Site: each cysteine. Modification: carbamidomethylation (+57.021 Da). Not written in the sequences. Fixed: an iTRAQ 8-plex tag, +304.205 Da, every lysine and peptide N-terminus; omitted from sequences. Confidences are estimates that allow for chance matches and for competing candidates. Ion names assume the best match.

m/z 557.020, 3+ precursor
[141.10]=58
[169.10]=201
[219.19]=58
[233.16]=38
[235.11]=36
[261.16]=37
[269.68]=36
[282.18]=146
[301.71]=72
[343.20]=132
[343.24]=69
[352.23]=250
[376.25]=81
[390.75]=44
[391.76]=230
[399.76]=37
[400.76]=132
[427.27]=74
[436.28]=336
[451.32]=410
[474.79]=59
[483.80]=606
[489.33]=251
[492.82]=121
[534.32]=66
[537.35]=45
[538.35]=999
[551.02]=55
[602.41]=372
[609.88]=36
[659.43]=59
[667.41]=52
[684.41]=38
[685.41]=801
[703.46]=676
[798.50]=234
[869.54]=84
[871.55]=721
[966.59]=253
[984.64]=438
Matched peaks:
m/z 451.32: y1
m/z 538.35: y2
m/z 269.68: y2++
m/z 685.41: y3
m/z 798.50: y4
m/z 399.76: y4++
m/z 869.54: y5
m/z 966.59: y6
m/z 483.80: y6++
m/z 534.32: y7++
m/z 376.25: b1
m/z 489.33: b2
m/z 602.41: b3
m/z 703.46: b4
m/z 871.55: b6
m/z 984.64: b7
m/z 667.41: y3-H2O
m/z 390.75: y4-H2O++
m/z 474.79: y6-H2O++
m/z 551.02: precursor-H2O+++
m/z 141.10: PA-CO internal
m/z 169.10: PA internal
m/z 233.16: LF-CO internal
m/z 235.11: FS internal
m/z 261.16: LF internal
m/z 282.18: PAL internal
Potential peptides:
#1 AILTPALFSK, probability 99%
Chemical formula: C65[13C]14H133N17[15N]2O19 | Intensity explained: 80% | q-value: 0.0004 | Measured neutral mass: 1668.038 Da | Residues whose order the peaks leave open: none

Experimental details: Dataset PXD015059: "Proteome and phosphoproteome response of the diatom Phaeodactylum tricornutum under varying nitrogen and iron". Sample origin: Phaeodactylum tricornutum. The sample: material: cells. Digestion enzyme: trypsin. What were the spectra measured on? LTQ Orbitrap Velos.